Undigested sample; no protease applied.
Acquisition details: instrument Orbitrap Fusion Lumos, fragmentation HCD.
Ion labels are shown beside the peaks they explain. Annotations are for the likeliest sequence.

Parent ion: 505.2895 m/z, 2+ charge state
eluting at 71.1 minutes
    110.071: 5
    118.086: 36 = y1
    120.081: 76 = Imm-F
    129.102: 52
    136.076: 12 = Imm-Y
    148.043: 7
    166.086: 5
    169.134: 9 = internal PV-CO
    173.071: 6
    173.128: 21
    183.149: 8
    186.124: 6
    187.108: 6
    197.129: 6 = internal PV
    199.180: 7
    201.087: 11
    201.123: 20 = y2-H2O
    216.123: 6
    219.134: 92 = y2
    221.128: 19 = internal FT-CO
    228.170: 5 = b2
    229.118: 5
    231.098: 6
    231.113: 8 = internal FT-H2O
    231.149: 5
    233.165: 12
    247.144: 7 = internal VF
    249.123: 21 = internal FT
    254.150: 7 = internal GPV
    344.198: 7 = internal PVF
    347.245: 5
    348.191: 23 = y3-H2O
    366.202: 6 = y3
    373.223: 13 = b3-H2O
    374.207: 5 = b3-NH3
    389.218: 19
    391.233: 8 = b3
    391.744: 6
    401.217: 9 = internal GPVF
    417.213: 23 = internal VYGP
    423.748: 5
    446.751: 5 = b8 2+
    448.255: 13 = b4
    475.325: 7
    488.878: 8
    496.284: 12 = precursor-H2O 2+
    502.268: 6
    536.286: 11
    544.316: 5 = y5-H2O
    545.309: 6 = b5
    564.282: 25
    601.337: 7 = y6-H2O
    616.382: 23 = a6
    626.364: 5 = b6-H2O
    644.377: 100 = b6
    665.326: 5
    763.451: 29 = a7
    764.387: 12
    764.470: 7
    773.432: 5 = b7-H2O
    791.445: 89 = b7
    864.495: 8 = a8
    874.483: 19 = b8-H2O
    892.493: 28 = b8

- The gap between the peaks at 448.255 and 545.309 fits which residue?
  They sit 97.054 apart, and that matches proline (P) (residue mass 97.053).

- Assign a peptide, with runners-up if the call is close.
  KVYGPVFTV (high, 99%)

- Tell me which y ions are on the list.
  y1, y2 and y3.

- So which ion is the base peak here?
  The ion observed at m/z 644.377 is b6. It represents the first 6 residues (KVYGPV), charge 1+.

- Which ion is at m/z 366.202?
  m/z: 366.202 | Ion: y3 | Description: the last 3 residues (FTV), charge 1+

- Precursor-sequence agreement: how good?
  We calculate m/z 505.2895, so the error is 0.0 ppm.